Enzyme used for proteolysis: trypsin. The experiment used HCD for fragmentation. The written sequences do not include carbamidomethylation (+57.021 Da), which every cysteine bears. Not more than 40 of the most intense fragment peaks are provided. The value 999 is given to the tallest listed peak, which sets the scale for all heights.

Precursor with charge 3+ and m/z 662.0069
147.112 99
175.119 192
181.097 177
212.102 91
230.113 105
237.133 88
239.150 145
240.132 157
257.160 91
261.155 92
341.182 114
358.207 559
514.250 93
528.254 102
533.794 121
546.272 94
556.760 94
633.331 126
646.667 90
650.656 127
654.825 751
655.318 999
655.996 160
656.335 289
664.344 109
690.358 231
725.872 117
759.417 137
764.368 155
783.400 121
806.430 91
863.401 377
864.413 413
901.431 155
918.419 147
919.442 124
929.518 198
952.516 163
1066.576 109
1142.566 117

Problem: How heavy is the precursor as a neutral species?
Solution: 1982.999 Da [(m/z − 1.00728) × 3].

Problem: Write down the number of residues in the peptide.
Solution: 17 residues.

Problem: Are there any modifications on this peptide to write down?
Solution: None.

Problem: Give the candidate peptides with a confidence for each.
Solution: KQYNAPTDHGLCIKPNK [secure]

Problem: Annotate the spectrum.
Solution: 358.207 = y3 | 864.413 = y15++ | 656.335 = prec-NH3+++ | 690.358 = y12++ | 929.518 = y8 | 655.996 = prec-H2O+++ | 240.132 = b2-NH3 | 918.419 = b8 | 239.150 = b2-H2O | 759.417 = y6 | 919.442 = b16++ | 533.794 = y9++ | 725.872 = y13++ | 341.182 = y3-NH3 | 1066.576 = y9 | 528.254 = b9++ | 147.112 = y1 | 556.760 = b10++ | 261.155 = y2 | 212.102 = int(PN) | 257.160 = b2

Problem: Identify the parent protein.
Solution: Growth factor receptor-bound protein 10 (GRB10, Q13322), residues 352 to 368.

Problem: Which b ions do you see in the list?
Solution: b2, b8, b9, b10 and b16.

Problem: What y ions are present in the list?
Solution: y1, y2, y3, y6, y8, y9, y12, y13 and y15.